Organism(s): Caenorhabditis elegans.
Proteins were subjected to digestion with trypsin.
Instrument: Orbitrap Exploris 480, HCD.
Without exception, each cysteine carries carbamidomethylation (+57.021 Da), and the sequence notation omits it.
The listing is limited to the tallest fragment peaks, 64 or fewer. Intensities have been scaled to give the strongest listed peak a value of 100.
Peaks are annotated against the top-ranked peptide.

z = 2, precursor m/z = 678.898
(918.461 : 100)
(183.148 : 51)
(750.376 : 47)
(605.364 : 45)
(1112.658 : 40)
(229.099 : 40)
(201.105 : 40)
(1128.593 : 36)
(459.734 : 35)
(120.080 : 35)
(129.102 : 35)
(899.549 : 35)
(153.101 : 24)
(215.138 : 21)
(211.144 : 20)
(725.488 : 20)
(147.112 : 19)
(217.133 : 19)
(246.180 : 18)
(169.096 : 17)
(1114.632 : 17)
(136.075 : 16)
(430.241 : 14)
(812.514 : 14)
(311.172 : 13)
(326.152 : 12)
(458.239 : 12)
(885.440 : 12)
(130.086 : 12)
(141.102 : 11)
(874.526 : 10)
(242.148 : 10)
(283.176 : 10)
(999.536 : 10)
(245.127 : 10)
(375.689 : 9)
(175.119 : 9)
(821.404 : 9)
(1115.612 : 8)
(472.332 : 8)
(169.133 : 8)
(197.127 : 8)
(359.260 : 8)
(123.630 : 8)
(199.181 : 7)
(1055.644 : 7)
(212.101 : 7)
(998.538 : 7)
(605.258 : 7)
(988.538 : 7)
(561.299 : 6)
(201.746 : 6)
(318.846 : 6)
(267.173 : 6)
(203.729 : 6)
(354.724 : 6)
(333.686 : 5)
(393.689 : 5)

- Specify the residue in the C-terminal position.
  It is lysine (K).

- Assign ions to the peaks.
  147.112: y1
246.180: y2
359.260: y3
725.488: y7
812.514: y8
899.549: y9
1055.644: y11
1112.658: y12
605.364: y13++
245.127: b2
458.239: b5
885.440: b10
998.538: b11
129.102: y1-H2O
130.086: y1-NH3
217.133: a2
430.241: a5
212.101: int. PGG
311.172: int. PGGV
120.080: imm(F)

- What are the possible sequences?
  FPGGVSSPGVLIVK 99%

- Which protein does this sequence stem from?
  Aminotran_5 domain-containing protein (CELE_Y71H2B.5, Q9N4F1), residues 268 to 281.